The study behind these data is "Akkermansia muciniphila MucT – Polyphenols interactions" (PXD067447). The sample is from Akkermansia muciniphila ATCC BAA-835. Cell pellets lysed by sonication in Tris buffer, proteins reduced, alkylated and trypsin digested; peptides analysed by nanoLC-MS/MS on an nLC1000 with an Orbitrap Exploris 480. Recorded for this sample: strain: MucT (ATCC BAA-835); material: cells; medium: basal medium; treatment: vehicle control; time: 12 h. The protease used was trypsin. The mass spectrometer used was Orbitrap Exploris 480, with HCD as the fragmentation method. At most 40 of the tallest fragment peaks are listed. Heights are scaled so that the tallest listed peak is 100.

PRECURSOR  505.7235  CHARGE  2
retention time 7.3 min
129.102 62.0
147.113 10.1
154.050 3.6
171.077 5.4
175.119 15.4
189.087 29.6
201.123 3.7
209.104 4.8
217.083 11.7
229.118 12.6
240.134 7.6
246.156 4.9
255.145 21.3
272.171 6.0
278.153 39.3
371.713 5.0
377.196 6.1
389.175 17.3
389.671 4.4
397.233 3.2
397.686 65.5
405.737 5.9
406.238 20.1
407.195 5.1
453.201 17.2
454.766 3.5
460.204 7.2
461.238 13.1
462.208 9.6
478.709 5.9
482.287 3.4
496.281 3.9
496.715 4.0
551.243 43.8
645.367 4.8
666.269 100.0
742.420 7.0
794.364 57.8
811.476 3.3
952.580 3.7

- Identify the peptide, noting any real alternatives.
  SEKDC[Propionamide]MAR, 90%

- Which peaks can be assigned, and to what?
  175.119 = y1+, 189.087 = a2+, 217.083 = b2+, 246.156 = y2+, 377.196 = y3+, 389.175 = y6-NH3++, 397.686 = y6++, 453.201 = y7-H2O++, 460.204 = b4+, 462.208 = y7++, 496.715 = prec-H2O++, 551.243 = y4+, 666.269 = y5+, 794.364 = y6+

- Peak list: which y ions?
  y1, y2, y3, y4, y5, y6 and y7.

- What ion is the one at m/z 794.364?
  m/z 794.364 is labelled y6+, which refers to the last 6 residues (KDCMAR), charge 1+.

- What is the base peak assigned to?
  The ion y5+ accounts for m/z 666.269: the last 5 residues (DCMAR), charge 1+.